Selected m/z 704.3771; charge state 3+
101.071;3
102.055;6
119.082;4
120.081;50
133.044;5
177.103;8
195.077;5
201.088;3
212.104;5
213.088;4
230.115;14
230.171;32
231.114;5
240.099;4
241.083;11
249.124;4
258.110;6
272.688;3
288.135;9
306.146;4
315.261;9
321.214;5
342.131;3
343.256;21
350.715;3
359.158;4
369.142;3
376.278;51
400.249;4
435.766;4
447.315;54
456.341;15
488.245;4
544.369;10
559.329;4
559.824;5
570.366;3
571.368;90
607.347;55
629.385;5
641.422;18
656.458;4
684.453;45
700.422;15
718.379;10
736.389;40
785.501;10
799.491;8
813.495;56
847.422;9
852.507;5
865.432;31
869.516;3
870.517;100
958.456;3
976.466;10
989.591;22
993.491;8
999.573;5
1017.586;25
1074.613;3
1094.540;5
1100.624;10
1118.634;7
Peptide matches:
1. [TMT6plex]-LIDLEGFTQEEC[Carbamidomethyl]AK[TMT6plex] | near certain
Elemental formula: C87[13C]8H153N19[15N]2O30S
Calculated monoisotopic mass: 2110.1022 Da
Precursor error: +3.4 ppm
Backbone bonds with an ion: 13 of 13
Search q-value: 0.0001
Protein: UPF0251 protein Dhaf_1981 (Dhaf_1981, B8FRA6)
Taxon: Desulfitobacterium hafniense
Observed mass: 2110.109 Da
Annotated peaks: 101.071 (imm(Q)), 102.055 (imm(E)), 120.081 (imm(F)), 133.044 (imm(C(cam))), 212.104 (int TQ-H2O), 230.115 (int TQ), 230.171 (cleaved tag), 231.114 (int FT-H2O), 240.099 (int QE-H2O), 249.124 (int FT), 258.110 (int QE), 288.135 (int GFT-H2O), 306.146 (int GFT), 315.261 (a1+), 343.256 (b1+), 359.158 (int TQE), 376.278 (y1+), 447.315 (y2+), 456.341 (b2+), 488.245 (y6-H2O++), 571.368 (b3+), 607.347 (y3+), 656.458 (a4+), 684.453 (b4+), 718.379 (y4-H2O+), 736.389 (y4+), 785.501 (a5+), 813.495 (b5+), 847.422 (y5-H2O+), 852.507 (b6-H2O+), 865.432 (y5+), 870.517 (b6+), 976.466 (y6-NH3+), 989.591 (a7+), 993.491 (y6+), 999.573 (b7-H2O+), 1017.586 (b7+), 1094.540 (y7+), 1100.624 (b8-H2O+), 1118.634 (b8+)
Another precursor seems to contribute: [TMT6plex]-ITNAAVAEALDGLPPAK[TMT6plex]/3 at m/z 703.75, with 544.369 (y3+), 629.385 (b4+), 641.422 (y4+), 700.422 (b5+), 799.491 (b6+)

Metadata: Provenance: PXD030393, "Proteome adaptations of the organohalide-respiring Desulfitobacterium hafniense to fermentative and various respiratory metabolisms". This one is from Desulfitobacterium hafniense DCB-2. Experimental condition: strain: DCB-2; material: cells; extract: OFF-Gel peptide fraction; fraction: 01. Protease used: trypsin. MS instrument: Orbitrap Fusion Lumos | fragmentation: HCD.